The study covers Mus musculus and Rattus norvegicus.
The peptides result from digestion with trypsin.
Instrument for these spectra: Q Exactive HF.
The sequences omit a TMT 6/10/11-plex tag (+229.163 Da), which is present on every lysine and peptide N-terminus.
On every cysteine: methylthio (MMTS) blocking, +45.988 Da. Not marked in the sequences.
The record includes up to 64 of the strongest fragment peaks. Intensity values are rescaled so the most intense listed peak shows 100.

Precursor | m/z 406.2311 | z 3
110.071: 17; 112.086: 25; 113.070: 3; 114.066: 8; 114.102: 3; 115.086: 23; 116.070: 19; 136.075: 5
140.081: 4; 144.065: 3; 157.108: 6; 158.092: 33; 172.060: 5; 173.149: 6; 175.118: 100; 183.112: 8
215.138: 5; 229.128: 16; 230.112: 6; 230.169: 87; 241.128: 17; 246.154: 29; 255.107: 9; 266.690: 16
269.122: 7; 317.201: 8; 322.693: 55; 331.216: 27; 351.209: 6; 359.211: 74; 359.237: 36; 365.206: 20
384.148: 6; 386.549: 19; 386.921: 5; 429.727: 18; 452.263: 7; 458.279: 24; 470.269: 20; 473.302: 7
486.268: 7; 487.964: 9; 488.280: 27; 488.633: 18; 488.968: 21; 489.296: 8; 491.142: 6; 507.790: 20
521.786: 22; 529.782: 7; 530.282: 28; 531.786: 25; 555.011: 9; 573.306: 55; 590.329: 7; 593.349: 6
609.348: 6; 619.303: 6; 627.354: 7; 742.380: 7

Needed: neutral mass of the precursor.
The m/z less the proton mass (1.00728), all multiplied by 3, is 1215.671 Da.

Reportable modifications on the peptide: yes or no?
No, none to report.

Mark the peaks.
175.118 = y1+, 246.154 = y2+, 359.237 = y3+, 488.280 = y4+, 322.693 = y5++, 359.211 = b1+, 458.279 = b2+, 573.306 = b3+, 365.206 = b4++, 429.727 = b5++, 486.268 = b6++, 521.786 = b7++, 157.108 = y1-H2O+, 158.092 = y1-NH3+, 229.128 = y2-NH3+, 470.269 = y4-H2O+, 627.354 = y5-NH3+, 742.380 = y6-NH3+, 331.216 = a1+, 112.086 = immonium R-NH3, 230.169 = tag ion

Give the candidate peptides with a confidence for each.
{"EVDRELAR": 0.99}

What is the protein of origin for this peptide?
NAD-dependent protein deacylase sirtuin-5, mitochondrial (Sirt5, Q68FX9, Rattus norvegicus), residues 234 to 241.